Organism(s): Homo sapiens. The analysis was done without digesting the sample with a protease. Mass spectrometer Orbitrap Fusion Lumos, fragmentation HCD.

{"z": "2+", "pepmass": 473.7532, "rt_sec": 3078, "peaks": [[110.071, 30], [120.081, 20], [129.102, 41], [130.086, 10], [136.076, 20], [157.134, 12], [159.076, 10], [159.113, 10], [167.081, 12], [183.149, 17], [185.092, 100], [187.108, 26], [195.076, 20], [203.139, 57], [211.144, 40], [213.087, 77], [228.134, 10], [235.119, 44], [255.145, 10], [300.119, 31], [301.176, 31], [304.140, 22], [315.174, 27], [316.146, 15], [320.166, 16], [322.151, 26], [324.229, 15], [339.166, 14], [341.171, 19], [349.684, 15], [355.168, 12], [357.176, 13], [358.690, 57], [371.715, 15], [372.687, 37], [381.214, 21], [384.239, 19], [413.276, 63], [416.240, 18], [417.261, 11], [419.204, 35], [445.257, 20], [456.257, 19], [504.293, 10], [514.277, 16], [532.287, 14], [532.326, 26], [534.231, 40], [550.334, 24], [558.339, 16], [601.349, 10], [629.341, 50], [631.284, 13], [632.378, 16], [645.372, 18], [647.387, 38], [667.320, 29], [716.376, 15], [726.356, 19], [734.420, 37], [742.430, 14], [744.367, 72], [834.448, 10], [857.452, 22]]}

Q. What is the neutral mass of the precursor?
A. With 1.00728 as the proton mass, (m/z − 1.00728) × 2 = 945.492 Da.

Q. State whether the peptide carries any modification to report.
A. No, none to report.

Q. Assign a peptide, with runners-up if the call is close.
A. DPSPHPLLA
Assignment confidence: confident

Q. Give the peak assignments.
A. immonium H = 110.071 | internal PL-CO = 183.149 | a2 = 185.092 | b2-H2O = 195.076 | y2 = 203.139 | internal PL = 211.144 | b2 = 213.087 | internal PH = 235.119 | b3 = 300.119 | internal SPH-H2O = 304.140 | b6²⁺ = 316.146 | internal SPH = 322.151 | internal PLL = 324.229 | b7²⁺ = 372.687 | y4 = 413.276 | y8²⁺ = 416.240 | internal PSPH = 419.204 | internal PHPL = 445.257 | b5 = 534.231 | y5 = 550.334 | internal PHPLL = 558.339 | internal PSPHPL = 629.341 | b6 = 631.284 | y6 = 647.387 | a7 = 716.376 | b7-H2O = 726.356 | y7 = 734.420 | b7 = 744.367 | b8 = 857.452